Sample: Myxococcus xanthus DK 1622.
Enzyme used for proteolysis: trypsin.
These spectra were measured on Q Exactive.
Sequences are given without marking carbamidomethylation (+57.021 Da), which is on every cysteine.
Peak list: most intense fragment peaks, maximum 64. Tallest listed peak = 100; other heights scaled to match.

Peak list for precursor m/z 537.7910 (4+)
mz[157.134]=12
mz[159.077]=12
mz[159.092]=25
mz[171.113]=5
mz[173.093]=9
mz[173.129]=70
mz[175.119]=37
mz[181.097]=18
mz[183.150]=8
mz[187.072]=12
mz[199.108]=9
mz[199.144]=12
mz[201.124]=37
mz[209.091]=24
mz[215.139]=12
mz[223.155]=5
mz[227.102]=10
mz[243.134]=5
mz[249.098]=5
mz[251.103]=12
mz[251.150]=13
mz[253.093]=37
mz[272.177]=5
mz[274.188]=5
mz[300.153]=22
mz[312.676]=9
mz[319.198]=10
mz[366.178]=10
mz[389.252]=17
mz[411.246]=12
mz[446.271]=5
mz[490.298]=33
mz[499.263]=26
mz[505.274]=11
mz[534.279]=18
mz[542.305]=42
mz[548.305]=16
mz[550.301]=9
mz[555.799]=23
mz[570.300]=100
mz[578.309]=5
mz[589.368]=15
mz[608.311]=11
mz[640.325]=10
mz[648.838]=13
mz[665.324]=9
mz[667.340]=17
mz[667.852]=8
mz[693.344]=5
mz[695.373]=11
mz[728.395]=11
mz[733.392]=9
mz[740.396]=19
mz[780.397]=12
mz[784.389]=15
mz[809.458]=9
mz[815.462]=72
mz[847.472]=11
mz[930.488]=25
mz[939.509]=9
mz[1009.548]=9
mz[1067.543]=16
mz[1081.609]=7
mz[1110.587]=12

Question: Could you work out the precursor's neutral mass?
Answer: Take the m/z, subtract 1.00728, multiply what remains by 4, and you get 2147.135 Da.

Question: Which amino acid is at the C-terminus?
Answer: The residue is arginine (R).

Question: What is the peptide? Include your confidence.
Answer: DRLNAVDALLHDPEVTTLR
How sure: 99%

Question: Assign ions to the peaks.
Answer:
175.12 → y1+
389.25 → y3+
490.30 → y4+
589.37 → y5+
815.46 → y7+
930.49 → y8+
1067.54 → y9+
534.28 → y9++
740.40 → y13++
499.26 → b4+
570.30 → b5+
784.39 → b7+
1081.61 → b10+
667.34 → b12++
780.40 → b14++
542.31 → a5+
366.18 → internal-LHD

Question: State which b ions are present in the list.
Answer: b4, b5, b7, b10, b12 and b14.

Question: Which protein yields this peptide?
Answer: arsenite-transporting ATPase (MXAN_4294, Q1D4F4), residues 189 to 207.